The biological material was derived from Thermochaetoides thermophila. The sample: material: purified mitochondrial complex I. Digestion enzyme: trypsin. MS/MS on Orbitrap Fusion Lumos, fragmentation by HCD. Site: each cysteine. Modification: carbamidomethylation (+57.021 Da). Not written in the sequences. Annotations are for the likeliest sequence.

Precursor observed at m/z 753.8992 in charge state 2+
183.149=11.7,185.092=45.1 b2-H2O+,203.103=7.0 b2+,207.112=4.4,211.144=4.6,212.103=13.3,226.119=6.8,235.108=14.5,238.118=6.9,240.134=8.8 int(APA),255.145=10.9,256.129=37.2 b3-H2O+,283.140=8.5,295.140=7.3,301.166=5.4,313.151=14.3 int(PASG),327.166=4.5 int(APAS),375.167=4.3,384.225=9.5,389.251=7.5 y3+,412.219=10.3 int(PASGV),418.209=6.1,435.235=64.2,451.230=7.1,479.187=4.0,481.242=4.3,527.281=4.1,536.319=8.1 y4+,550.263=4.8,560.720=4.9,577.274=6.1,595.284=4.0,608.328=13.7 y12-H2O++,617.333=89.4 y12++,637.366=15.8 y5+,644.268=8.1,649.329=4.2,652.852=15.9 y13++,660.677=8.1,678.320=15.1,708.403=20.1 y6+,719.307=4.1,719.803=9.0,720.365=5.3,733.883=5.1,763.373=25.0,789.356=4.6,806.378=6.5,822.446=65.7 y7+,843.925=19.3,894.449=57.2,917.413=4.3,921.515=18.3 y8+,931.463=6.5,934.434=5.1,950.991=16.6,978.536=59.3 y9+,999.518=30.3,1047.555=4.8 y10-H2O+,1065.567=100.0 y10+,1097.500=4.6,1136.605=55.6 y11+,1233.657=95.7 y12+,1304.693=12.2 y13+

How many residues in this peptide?
Residues: 15.

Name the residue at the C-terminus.
Residue: arginine (R).

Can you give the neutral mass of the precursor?
Taking the proton mass 1.00728 off the m/z and then multiplying by 2 gives 1505.784 Da.

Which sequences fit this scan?
1) TTAPASGVNATFTIR: firm

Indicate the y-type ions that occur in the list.
y3, y4, y5, y6, y7, y8, y9, y10, y11, y12 and y13.

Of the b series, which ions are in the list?
b2.

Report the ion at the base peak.
Ion: y10+. m/z: 1065.567. Corresponds to the last 10 residues (SGVNATFTIR), charge 1+.

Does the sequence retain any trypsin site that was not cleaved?
No missed sites.